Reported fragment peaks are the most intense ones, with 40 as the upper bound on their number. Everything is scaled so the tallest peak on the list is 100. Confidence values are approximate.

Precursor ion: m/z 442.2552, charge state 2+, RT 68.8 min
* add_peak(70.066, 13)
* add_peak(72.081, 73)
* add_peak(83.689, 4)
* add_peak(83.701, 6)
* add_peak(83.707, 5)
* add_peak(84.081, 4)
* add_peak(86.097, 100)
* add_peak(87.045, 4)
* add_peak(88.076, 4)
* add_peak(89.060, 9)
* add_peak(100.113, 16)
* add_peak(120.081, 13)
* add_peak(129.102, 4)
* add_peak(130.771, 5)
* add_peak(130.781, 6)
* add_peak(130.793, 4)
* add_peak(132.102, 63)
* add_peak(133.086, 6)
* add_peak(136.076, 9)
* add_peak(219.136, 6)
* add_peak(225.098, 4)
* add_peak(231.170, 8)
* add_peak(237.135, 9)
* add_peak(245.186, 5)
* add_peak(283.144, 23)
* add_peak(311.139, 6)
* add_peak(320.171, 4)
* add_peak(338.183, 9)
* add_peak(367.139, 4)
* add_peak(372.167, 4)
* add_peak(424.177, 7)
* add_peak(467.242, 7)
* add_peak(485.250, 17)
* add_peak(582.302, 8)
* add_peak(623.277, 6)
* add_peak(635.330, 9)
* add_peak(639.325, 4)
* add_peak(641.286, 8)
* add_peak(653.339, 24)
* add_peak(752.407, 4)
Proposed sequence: VHTFPAVL
Probability correct: 99%
Modified residues: none | Monoisotopic mass: 882.4963 Da | Error: -0.6 ppm | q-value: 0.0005 | Measured neutral mass: 882.496 Da | Order not fixed by the main ion series: V1-H2
What each peak is: imm(P) (70.066) | imm(V) (72.081) | imm(L/I) (86.097) | imm(F) (120.081) | y1 (132.102) | y2 (231.170) | b2 (237.135) | b3-H2O (320.171) | b3 (338.183) | b4-H2O (467.242) | b4 (485.250) | b5 (582.302) | b6-H2O (635.330) | b6 (653.339) | b7 (752.407)

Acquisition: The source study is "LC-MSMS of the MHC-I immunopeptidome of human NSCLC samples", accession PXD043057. Sample origin: Homo sapiens. Protease treatment was omitted before the peptides were measured. The instrument used was orbitrap.